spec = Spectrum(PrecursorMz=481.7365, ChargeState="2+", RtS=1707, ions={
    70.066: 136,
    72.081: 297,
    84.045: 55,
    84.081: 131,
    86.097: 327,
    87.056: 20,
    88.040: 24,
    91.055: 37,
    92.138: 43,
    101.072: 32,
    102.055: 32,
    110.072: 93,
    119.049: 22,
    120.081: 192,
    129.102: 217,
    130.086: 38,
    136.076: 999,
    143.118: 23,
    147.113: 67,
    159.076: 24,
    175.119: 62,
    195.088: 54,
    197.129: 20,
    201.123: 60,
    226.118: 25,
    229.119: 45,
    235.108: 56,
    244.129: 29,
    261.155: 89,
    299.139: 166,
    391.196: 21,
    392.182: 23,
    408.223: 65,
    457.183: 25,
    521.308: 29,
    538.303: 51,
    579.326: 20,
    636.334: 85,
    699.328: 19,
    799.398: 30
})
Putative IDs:
1. YYDIFNK (prob. 0.99)
PTMs: none
Chemical formula: C47H63N9O13
Monoisotopic mass: 961.4545 Da
Matched intensity: 70%
Bond coverage: 6 of 6
Protein's organism: Roseburia intestinalis
Stretches of unproven order: none
Annotation: 147.113 y1, 261.155 y2, 408.223 y3, 521.308 y4, 636.334 y5, 799.398 y6, 129.102 y1-H2O, 130.086 y1-NH3, 244.129 y2-NH3, 391.196 y3-NH3, 299.139 a2, 201.123 int(DI-CO), 229.119 int(DI), 392.182 int(YDI), 84.081 imm. K-NH3, 86.097 imm. L/I, 87.056 imm. N, 88.040 imm. D, 120.081 imm. F, 136.076 imm. Y

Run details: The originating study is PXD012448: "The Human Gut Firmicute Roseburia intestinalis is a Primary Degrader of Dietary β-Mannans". The sample material stems from Roseburia intestinalis L1-82. Conditions of this sample: strain: L1-82; genome: PRJNA30005; medium: YCFA with 0.5% acetylated galactoglucomannan; time: mid-exponential phase. Digested with trypsin. Fragmentation was carried out by HCD, with Q Exactive as the instrument.